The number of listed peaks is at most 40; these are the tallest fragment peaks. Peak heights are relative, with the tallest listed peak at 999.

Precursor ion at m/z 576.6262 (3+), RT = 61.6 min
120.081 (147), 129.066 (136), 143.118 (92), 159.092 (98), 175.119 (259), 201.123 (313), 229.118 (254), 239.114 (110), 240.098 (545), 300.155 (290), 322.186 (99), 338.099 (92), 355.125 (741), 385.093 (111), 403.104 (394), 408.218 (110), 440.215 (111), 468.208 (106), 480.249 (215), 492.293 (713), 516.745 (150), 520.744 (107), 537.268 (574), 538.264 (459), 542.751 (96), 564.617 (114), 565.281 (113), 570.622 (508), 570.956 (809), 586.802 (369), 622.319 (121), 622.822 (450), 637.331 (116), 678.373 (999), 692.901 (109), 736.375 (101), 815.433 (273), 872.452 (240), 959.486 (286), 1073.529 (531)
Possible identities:
#1 QQDLAVNSGHWGLFR, probability 0.99
Intensity explained: 83%
Backbone bonds with an ion: 11 of 14
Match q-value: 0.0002
Protein: Pyruvate-flavodoxin oxidoreductase (THSYN_04340, A0A2K8U3Z8)
Residues: 1101-1115
Organism: Candidatus Thiodictyon
Interpreted peaks: 175.119 -> y1, 322.186 -> y2, 492.293 -> y4, 678.373 -> y5, 815.433 -> y6, 408.218 -> y6 2+, 872.452 -> y7, 959.486 -> y8, 480.249 -> y8 2+, 1073.529 -> y9, 537.268 -> y9 2+, 586.802 -> y10 2+, 622.319 -> y11 2+, 736.375 -> y13 2+, 239.114 -> b2-H2O, 240.098 -> b2-NH3, 355.125 -> b3-NH3, 468.208 -> b4-NH3, 538.264 -> b5-H2O, 637.331 -> b6-H2O, 516.745 -> b10-H2O 2+, 570.622 -> precursor-H2O 3+, 201.123 -> internal DL-CO, 229.118 -> internal DL, 300.155 -> internal DLA, 120.081 -> imm F, 159.092 -> imm W, 570.956 -> precursor-H2O 3+ isotope

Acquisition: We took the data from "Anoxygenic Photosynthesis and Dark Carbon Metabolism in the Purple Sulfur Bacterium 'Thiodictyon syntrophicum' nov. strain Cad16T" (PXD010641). Source organism: Candidatus Thiodictyon syntrophicum str. Cad16. The sample: strain: Cad16T; genome: GCA_002813775.1; material: cells from in situ dialysis bag culture; medium: autotrophic Pfennig's medium II; setting: Lake Cadagno chemocline, in situ. Protease: trypsin. Instrument: Q Exactive (fragmentation by HCD).